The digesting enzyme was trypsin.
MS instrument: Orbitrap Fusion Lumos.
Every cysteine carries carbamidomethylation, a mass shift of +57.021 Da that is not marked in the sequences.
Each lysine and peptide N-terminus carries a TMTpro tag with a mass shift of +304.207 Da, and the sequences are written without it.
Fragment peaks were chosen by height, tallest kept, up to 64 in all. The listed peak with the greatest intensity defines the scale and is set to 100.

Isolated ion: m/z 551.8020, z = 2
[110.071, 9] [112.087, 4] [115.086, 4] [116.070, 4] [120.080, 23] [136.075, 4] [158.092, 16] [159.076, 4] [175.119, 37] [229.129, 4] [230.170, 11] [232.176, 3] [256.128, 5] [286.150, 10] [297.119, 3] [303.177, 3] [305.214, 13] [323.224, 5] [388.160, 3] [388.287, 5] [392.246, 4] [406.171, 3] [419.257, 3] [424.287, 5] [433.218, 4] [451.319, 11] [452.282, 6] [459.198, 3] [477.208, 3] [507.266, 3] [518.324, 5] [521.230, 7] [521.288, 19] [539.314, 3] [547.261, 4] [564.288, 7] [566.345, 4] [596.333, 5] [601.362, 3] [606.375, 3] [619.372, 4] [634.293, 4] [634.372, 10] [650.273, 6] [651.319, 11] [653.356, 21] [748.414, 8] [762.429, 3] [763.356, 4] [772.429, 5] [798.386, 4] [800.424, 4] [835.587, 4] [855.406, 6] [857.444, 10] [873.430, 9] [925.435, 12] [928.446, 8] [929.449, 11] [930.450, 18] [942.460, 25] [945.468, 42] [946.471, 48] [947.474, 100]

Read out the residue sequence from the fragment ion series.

The precursor, m/z 551.8020 with charge state 2+, has neutral mass 1101.589 Da.

y ladder, read from the C-terminal end, beginning with water plus a proton (19.018):
y1 175.119: +156.101 = R
y? 303.177: +128.058 = perhaps Q, or A + G (order unknown)
y? 507.266: +204.089 = perhaps F + G (order unknown)
y? 564.288: +57.022 = G
y? 651.319: +87.031 = S
From the last y ion to the whole peptide (MH+): 451.28 = F with the terminal +304.21

Series: b; read from: N-terminus; start: a proton (1.007):
b1 452.282: +451.275 = F with the terminal +304.21
b2 539.314: +87.032 = S
b3 596.333: +57.019 = G
b4 653.356: +57.023 = G
b5 800.424: +147.068 = F
b6 857.444: +57.020 = G
MH+ minus water minus the last b ion: 227.14 = perhaps A + R, or L/I + N, or Q + V (order unknown)

Across the two ladders, b 857.444 to the complement of y 175.119: 71.04 = A

FSGGFGAR matches; calculated mass 1101.589 Da.

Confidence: confident, 99%
What each peak is: 175.119 (y1), 120.080 (immonium F), 653.356 (b4), 158.092 (y1-NH3), 305.214 (tag ion), 651.319 (y7), 286.150 (y3-NH3), 857.444 (b6), 564.288 (y6), 452.282 (b1), 772.429 (a5), 596.333 (b3), 424.287 (a1), 229.129 (y2-NH3), 800.424 (b5), 433.218 (y4-NH3), 112.087 (immonium R-NH3), 634.293 (y7-NH3), 547.261 (y6-NH3), 539.314 (b2), 303.177 (y3), 507.266 (y5)